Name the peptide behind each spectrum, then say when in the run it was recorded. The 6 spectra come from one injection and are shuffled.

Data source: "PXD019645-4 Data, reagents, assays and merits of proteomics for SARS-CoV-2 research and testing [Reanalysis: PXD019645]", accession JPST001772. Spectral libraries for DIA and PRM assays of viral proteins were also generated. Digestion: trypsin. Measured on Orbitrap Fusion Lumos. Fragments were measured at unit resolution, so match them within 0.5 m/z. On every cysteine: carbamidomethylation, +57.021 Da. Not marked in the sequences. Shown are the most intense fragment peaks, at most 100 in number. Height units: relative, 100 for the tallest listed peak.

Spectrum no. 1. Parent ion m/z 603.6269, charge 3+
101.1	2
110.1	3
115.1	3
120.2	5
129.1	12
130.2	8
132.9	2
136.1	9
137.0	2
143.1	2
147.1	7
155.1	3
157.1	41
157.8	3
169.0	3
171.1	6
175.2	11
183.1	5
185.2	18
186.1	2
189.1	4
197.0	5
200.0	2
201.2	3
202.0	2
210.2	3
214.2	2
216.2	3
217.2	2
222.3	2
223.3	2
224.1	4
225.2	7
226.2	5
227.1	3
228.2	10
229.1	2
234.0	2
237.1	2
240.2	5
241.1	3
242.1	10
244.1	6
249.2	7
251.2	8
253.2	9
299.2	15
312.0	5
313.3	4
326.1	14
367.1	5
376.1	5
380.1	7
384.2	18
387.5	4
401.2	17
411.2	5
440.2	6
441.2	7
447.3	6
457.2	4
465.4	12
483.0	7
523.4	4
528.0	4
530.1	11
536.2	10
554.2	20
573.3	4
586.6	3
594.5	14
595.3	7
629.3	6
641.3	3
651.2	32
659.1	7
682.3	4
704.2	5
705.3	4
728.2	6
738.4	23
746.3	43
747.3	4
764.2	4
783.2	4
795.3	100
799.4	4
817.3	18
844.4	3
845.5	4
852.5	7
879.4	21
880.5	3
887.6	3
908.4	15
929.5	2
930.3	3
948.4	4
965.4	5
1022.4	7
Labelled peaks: y1-H2O = 157.1 | y1 = 175.2 | b2 = 251.2 | b6^2+ = 326.1 | b3 = 380.1 | y3-NH3 = 384.2 | y3 = 401.2 | y4 = 530.1 | b5-H2O = 536.2 | b5 = 554.2 | y5-H2O = 641.3 | b6 = 651.2 | y6 = 746.3 | y6 isotope = 747.3 | y7-H2O = 799.4 | y7 = 817.3 | b8 = 879.4 | b8 isotope = 880.5 | y8 = 930.3
Top candidate: IHESSPLDLASEEPER, 0.99
Retention time: 8.8 min

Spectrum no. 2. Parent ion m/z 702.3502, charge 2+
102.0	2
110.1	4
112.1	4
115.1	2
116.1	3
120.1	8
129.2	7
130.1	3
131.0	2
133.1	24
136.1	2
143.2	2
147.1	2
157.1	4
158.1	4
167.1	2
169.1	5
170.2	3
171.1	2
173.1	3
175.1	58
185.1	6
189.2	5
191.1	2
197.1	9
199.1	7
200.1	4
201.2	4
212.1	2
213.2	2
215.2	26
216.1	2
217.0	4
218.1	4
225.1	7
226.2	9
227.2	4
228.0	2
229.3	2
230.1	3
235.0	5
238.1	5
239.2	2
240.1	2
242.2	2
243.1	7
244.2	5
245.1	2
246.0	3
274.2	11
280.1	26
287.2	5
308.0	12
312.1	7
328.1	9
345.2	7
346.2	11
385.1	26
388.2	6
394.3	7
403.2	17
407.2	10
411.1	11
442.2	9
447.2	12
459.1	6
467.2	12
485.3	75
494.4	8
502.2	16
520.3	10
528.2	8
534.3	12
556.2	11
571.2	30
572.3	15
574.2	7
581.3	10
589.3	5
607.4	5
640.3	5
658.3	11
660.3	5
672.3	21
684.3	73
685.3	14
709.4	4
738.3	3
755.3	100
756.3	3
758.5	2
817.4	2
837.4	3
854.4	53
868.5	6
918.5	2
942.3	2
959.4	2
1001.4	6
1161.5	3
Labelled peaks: a1 = 102.0 | imm. H = 110.1 | imm. F = 120.1 | y1-H2O = 157.1 | y1 = 175.1 | a2 = 215.2 | b2-H2O = 225.1 | b2 = 243.1 | y2 = 274.2 | b3-H2O = 385.1 | b3 = 403.2 | y3 = 411.1 | y4 = 571.2 | y4 isotope = 572.3 | y9^2+ = 581.3 | y5 = 684.3 | y5 isotope = 685.3 | y6-NH3 = 738.3 | y6 = 755.3 | y6 isotope = 756.3 | y7-NH3 = 837.4 | y7 = 854.4 | y8 = 1001.4 | y9 = 1161.5
Top candidate: ELCFVALCHVR, 0.99
Retention time: 10.3 min

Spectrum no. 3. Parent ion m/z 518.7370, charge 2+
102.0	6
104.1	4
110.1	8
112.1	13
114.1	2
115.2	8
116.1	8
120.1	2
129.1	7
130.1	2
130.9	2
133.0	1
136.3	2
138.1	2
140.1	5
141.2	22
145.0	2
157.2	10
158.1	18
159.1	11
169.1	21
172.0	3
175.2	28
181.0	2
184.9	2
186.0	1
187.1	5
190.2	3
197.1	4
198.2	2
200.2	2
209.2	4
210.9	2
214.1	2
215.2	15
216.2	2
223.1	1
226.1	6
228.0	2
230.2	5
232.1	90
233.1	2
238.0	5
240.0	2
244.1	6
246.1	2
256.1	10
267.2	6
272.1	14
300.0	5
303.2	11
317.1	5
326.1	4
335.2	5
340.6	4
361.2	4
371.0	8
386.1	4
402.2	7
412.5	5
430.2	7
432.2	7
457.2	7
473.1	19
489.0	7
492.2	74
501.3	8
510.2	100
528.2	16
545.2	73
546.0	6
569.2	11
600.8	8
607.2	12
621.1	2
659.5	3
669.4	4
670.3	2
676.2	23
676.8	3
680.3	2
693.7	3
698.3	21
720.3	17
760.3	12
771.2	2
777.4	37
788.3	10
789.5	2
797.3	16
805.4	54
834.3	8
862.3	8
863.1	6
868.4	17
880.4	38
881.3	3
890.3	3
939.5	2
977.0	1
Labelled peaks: imm. M = 104.1 | a1 = 129.1 | y1-H2O = 157.2 | y1-NH3 = 158.1 | y1 = 175.2 | y2-H2O = 214.1 | y2-NH3 = 215.2 | y2 = 232.1 | b2 = 317.1 | y3 = 361.2 | a3 = 402.2 | b3 = 430.2 | y4 = 492.2 | b4-NH3 = 528.2 | b4 = 545.2 | y5 = 607.2 | b5 = 676.2 | y6 = 720.3 | b6-NH3 = 788.3 | b6-NH3 isotope = 789.5 | b6 = 805.4 | a7 = 834.3 | b7 = 862.3 | b7 isotope = 863.1 | y7 = 880.4 | y7 isotope = 881.3
Top candidate: RCLDMEGR, 0.99
Retention time: 3.9 min

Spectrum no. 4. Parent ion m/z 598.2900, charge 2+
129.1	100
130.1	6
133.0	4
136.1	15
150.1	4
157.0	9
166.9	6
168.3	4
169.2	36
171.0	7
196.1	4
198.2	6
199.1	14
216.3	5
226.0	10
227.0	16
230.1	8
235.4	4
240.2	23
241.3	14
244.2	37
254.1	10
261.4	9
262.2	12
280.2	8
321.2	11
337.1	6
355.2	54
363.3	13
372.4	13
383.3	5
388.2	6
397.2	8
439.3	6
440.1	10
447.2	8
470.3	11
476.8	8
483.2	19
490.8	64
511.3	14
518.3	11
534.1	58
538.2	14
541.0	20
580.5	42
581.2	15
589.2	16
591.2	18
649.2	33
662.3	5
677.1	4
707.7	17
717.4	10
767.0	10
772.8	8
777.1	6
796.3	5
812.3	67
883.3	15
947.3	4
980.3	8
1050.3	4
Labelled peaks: imm. Y = 136.1 | y1-H2O = 157.0 | b2-H2O = 198.2 | b2-NH3 = 199.1 | b2 = 216.3 | y2 = 262.2 | y9^2+ = 490.8 | b10^2+ = 511.3 | y5 = 534.1 | prec-H2O^2+ = 589.2 | y6 = 649.2 | b6 = 662.3 | y7 = 812.3 | y8 = 883.3 | y9 = 980.3
Top candidate: KSPAYDGNTSR, 0.99
Retention time: 2.5 min

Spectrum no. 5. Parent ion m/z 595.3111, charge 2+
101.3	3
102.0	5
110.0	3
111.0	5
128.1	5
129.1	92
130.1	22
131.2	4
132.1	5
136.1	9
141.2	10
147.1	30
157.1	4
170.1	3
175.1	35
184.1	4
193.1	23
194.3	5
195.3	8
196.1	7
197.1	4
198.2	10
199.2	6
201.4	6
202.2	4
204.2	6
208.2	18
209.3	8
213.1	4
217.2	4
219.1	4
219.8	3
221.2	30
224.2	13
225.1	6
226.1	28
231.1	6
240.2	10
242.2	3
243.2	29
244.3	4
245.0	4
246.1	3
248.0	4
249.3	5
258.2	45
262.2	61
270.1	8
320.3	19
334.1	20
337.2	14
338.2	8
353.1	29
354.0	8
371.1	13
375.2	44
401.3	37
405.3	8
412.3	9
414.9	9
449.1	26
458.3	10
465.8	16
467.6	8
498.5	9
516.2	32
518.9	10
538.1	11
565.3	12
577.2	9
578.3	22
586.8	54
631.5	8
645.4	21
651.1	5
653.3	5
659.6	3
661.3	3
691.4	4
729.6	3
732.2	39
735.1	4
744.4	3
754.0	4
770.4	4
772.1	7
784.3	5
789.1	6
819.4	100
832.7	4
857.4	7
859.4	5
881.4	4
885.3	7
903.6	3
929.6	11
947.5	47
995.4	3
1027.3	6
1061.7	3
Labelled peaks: y1-H2O = 157.1 | y1 = 175.1 | b2-NH3 = 226.1 | b2 = 243.2 | y2-H2O = 270.1 | b3-H2O = 353.1 | b3-H2O isotope = 354.0 | b3 = 371.1 | y3 = 401.3 | b4 = 458.3 | y4 = 516.2 | y5 = 645.4 | y6 = 732.2 | y7 = 819.4 | y8 = 947.5
Top candidate: KNQSSEDILR, 0.99
Retention time: 4.4 min

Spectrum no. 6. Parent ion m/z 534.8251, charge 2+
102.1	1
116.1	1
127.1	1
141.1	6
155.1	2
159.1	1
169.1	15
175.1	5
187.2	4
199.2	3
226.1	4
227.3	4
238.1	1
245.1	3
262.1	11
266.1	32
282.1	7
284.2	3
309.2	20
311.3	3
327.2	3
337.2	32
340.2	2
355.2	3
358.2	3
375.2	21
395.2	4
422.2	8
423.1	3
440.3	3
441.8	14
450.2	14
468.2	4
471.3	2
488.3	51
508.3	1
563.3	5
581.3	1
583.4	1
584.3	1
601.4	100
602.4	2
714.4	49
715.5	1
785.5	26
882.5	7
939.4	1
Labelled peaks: a2 = 159.1 | b2-H2O = 169.1 | y1 = 175.1 | b2 = 187.2 | y2-NH3 = 245.1 | y2 = 262.1 | b3-H2O = 266.1 | b3 = 284.2 | a4 = 327.2 | b4-H2O = 337.2 | b4 = 355.2 | y3-NH3 = 358.2 | y3 = 375.2 | a5 = 440.3 | y8^2+ = 441.8 | b5-H2O = 450.2 | b5 = 468.2 | y4 = 488.3 | b6-H2O = 563.3 | b6 = 581.3 | y5-H2O = 583.4 | y5 = 601.4 | y5 isotope = 602.4 | y6 = 714.4 | y6 isotope = 715.5 | y7 = 785.5 | y8 = 882.5
Top candidate: EGPALLLLSR, 0.99
Retention time: 13.0 min